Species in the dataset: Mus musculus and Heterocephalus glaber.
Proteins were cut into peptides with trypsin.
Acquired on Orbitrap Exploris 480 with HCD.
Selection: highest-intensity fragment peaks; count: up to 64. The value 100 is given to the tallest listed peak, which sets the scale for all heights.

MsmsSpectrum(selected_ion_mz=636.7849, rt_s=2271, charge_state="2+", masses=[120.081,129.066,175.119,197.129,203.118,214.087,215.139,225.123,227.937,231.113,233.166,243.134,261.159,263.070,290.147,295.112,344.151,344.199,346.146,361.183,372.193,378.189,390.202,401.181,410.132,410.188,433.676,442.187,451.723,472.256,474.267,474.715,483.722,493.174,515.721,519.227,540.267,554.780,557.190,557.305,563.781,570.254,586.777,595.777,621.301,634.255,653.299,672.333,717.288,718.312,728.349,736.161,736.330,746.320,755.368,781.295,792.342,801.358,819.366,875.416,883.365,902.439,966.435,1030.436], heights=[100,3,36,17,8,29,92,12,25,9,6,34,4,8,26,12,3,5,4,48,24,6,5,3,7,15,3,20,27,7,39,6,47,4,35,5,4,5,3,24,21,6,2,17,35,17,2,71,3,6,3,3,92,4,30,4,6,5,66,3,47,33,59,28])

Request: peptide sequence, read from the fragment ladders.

Neutral mass 1271.555 Da (precursor m/z 636.7849, 2+).

y series (read from the C-terminus; start 19.018, water plus a proton):
y1 175.119: +156.101 = R
y2 290.147: +115.028 = D
y3 361.183: +71.036 = A
y4 474.267: +113.084 = L/I
y5 621.301: +147.034 = M(+15.99)
y6 736.330: +115.029 = D
y7 883.365: +147.035 = M(+15.99)
y8 1030.436: +147.071 = F
Gap between the last y ion and the whole peptide (MH+): 242.13 = a mass that would fit E + L/I, or K + N

Take a proton (1.007) as the start and read the b series from the N-terminus:
b2 243.134: +242.127 = a mass that would fit E + L/I, or K + N
b3 390.202: +147.068 = F

Reading, N- to C-terminus: [gap 242.127]FM[Oxidation]DM[Oxidation]LADR (unresolved stretches are given as masses). Leu and Ile weigh the same, so both are written L.

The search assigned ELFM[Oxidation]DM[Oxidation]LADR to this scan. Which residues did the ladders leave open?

- EL: calculated 242.127, observed 242.127
Its calculated mass is 1271.553 Da, and the precursor gives 1271.555.

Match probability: 99%
Interpreted peaks:
y1+: 175.12
y2+: 290.15
y3+: 361.18
y4+: 474.27
y5+: 621.30
y6+: 736.33
y7+: 883.37
y7++: 442.19
y8+: 1030.44
y8++: 515.72
b2+: 243.13
b3+: 390.20
y5-CH4SO+: 557.31
y6-CH4SO+: 672.33
y7-CH4SO+: 819.37
y7-CH4SO++: 410.19
y7-NH3++: 433.68
y8-CH4SO+: 966.44
y8-CH4SO++: 483.72
b2-H2O+: 225.12
b3-H2O+: 372.19
b4-H2O+: 519.23
b5-H2O+: 634.26
b6-H2O+: 781.30
a2+: 215.14
int LF-CO: 233.17
int LF: 261.16
int M[Oxidation]D: 263.07
int FM[Oxidation]: 295.11
immonium F: 120.08